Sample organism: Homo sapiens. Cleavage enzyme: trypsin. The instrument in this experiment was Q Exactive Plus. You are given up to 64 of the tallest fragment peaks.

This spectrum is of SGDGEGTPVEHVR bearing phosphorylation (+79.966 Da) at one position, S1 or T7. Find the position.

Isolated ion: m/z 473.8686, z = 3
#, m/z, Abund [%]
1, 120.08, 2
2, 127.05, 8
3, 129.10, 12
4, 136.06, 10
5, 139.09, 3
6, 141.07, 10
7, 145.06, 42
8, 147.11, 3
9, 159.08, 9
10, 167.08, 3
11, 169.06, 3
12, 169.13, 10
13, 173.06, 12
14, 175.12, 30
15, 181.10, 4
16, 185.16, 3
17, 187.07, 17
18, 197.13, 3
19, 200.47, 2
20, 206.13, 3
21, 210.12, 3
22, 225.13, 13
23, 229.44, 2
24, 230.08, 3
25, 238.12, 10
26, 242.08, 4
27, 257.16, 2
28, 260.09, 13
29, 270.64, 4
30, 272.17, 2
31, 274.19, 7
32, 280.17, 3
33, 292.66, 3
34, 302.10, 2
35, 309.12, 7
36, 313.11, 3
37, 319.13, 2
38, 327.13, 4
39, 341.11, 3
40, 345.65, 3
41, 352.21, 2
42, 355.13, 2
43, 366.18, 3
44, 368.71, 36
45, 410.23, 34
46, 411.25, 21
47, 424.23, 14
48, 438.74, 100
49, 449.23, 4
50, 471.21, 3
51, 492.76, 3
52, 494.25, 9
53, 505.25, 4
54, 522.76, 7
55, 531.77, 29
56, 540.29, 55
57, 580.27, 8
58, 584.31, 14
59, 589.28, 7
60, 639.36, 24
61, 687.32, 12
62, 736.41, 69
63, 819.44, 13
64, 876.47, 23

Answer: T7 (SGDGEGT[Phospho]PVEHVR). The assignment to T7 agrees with b2 at 145.06 and b3 at 260.09, while the assignment to S1 does not.

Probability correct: 99%
Fragment assignments:
| m/z | ion |
|---|---|
| 127.05 | b2-H2O |
| 145.06 | b2 |
| 159.08 | int. GE-CO |
| 169.06 | int. GE-H2O |
| 169.13 | int. PV-CO |
| 173.06 | int. GD |
| 175.12 | y1 |
| 187.07 | int. GE |
| 197.13 | int. PV |
| 206.13 | y3 2+ |
| 230.08 | int. GDG |
| 242.08 | b3-H2O |
| 257.16 | y2-NH3 |
| 260.09 | b3 |
| 274.19 | y2 |
| 302.10 | int. DGE |
| 366.18 | int. VEH |
| 368.71 | y6 2+ |
| 410.23 | y7-H3PO4 2+ |
| 411.25 | y3 |
| 438.74 | y8-H3PO4 2+ |
| 531.77 | y10-H3PO4 2+ |
| 540.29 | y4 |
| 589.28 | y11-H3PO4 2+ |
| 639.36 | y5 |
| 736.41 | y6 |
| 819.44 | y7-H3PO4 |
| 876.47 | y8-H3PO4 |